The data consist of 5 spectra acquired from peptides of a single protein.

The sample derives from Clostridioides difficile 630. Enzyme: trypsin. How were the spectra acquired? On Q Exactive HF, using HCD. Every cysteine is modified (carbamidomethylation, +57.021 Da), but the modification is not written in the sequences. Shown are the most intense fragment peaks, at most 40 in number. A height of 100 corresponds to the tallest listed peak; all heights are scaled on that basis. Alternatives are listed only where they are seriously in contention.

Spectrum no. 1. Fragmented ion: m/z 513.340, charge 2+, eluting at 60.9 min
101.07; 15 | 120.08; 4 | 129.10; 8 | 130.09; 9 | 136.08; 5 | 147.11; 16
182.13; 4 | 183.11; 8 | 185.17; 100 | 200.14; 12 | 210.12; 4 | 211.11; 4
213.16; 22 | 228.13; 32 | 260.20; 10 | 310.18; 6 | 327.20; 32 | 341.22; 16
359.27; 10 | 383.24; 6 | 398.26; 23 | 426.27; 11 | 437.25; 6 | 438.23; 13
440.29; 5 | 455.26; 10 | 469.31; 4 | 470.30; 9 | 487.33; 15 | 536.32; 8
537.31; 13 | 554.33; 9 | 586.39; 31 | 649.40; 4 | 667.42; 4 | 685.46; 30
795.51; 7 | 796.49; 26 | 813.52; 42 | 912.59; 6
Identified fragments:
147.11,y1 +K
260.20,y2 +I
359.27,y3 +V
487.33,y4 +Q
586.39,y5 +V
685.46,y6 +V
813.52,y7 +Q
912.59,y8 +V
213.16,b2 +LV
341.22,b3 +Q
440.29,b4 +V
667.42,b6 +VQ
129.10,y1-H2O
130.09,y1-NH3
469.31,y4-H2O
470.30,y4-NH3
796.49,y7-NH3
649.40,b6-H2O
185.17,a2
200.14,internal VQ-CO
228.13,internal VQ
327.20,internal VQV
426.27,internal VQVV
455.26,internal QVVQ
101.07,immonium Q
Peptide candidates: {"LVQVVQVIK": "99%"}

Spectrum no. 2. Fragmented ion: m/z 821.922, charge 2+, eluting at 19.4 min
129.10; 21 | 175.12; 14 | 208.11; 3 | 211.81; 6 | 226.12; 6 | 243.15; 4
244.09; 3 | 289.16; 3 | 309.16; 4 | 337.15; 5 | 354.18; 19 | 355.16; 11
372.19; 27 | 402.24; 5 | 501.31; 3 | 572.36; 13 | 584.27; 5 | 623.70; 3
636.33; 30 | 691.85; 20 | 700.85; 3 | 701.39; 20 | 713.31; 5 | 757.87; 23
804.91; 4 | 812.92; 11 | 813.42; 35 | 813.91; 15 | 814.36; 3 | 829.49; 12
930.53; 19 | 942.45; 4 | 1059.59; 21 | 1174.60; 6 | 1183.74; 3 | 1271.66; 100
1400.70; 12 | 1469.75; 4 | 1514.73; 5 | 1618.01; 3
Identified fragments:
175.12,y1 +R
289.16,y2 +N
402.24,y3 +I
501.31,y4 +V
572.36,y5 +A
701.39,y6 +E
829.49,y7 +K
930.53,y8 +T
1059.59,y9 +E
1174.60,y10 +D
1271.66,y11 +P
636.33,y11²⁺
1400.70,y12 +E
700.85,y12²⁺
1514.73,y13 +N
757.87,y13²⁺
243.15,b2 +KN
372.19,b3 +E
584.27,b5 +PD
713.31,b6 +E
814.36,b7 +T
942.45,b8 +K
691.85,y12-H2O²⁺
226.12,b2-NH3
354.18,b3-H2O
355.16,b3-NH3
812.92,p-H2O²⁺
813.42,p-NH3²⁺
244.09,internal NE
Peptide candidates: {"KNEPDETKEAVINR": "99%"}

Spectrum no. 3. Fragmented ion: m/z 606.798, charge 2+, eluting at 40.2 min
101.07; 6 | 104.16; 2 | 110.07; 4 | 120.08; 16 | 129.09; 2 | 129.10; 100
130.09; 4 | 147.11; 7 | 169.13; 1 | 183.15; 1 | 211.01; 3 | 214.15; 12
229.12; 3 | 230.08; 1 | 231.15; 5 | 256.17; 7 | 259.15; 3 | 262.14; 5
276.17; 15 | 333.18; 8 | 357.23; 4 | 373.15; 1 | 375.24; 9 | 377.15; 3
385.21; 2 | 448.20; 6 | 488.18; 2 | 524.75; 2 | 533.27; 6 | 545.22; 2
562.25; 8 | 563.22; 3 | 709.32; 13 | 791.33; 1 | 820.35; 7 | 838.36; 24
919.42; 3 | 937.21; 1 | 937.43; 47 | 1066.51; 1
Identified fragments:
147.11,y1 +K
262.14,y2 +D
333.18,y3 +A
448.20,y4 +D
562.25,y5 +N
709.32,y6 +F
838.36,y7 +E
937.43,y8 +V
533.27,y9²⁺ +K
276.17,b2 +FK
375.24,b3 +V
129.10,y1-H2O
130.09,y1-NH3
545.22,y5-NH3
820.35,y7-H2O
919.42,y8-H2O
524.75,y9-NH3²⁺
259.15,b2-NH3
357.23,b3-H2O
229.12,internal VE
230.08,internal ND
377.15,internal FND
120.08,immonium F
Peptide candidates: {"FKVEFNDADK": "99%"}

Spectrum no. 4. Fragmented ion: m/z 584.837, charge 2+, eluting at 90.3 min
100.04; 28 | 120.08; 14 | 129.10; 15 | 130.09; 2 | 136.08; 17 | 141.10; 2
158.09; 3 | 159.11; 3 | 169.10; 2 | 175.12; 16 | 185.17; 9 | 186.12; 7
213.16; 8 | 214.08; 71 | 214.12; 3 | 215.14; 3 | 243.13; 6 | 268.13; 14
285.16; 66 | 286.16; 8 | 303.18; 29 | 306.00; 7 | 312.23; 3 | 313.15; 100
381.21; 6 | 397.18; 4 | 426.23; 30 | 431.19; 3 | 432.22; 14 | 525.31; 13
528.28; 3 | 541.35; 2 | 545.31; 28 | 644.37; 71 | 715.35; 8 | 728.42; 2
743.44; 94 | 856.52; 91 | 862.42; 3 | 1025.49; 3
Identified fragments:
175.12,y1 +R
303.18,y2 +Q
432.22,y3 +E
545.31,y4 +I
644.37,y5 +V
743.44,y6 +V
856.52,y7 +L
100.04,b1 +(ac)-G
214.08,b2 +N
313.15,b3 +V
426.23,b4 +L
525.31,b5 +V
158.09,y1-NH3
528.28,y4-NH3
285.16,a3
185.17,internal VL-CO
186.12,internal NV-CO
213.16,internal VL
214.12,internal NV
215.14,internal IE-CO
243.13,internal IE
312.23,internal VLV
Peptide candidates: {"(ac)-GNVLVVIEQR": "99%"}

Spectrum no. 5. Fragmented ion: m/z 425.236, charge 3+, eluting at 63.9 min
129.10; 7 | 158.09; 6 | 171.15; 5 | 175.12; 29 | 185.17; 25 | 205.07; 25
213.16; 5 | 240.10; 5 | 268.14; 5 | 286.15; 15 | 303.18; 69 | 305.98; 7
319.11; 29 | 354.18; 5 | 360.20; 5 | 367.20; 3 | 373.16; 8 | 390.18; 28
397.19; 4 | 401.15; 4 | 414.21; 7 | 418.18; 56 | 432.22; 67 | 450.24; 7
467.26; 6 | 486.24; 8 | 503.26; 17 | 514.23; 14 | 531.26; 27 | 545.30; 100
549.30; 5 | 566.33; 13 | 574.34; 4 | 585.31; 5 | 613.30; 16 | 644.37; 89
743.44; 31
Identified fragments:
175.12,y1 +R
303.18,y2 +Q
432.22,y3 +E
545.30,y4 +I
644.37,y5 +V
743.44,y6 +V
205.07,b2 +M(ox)G
319.11,b3 +N
418.18,b4 +V
531.26,b5 +L
158.09,y1-NH3
286.15,y2-NH3
414.21,y3-H2O
354.18,b4-CH4SO
401.15,b4-NH3
467.26,b5-CH4SO
514.23,b5-NH3
566.33,b6-CH4SO
613.30,b6-NH3
390.18,a4
503.26,a5
185.17,internal VL-CO
213.16,internal VL
Peptide candidates: {"M(ox)GNVLVVIEQR": "99%"}

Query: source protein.
Electron transfer flavoprotein subunit alpha (etfA3, Q18AQ5).

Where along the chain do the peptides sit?
MGNVLVVIEQR (1-11), GNVLVVIEQR (2-11), KNEPDETKEAVINR (166-179), FKVEFNDADK (180-189), LVQVVQVIK (190-198).

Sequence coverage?
44 of 336 residues covered (13%).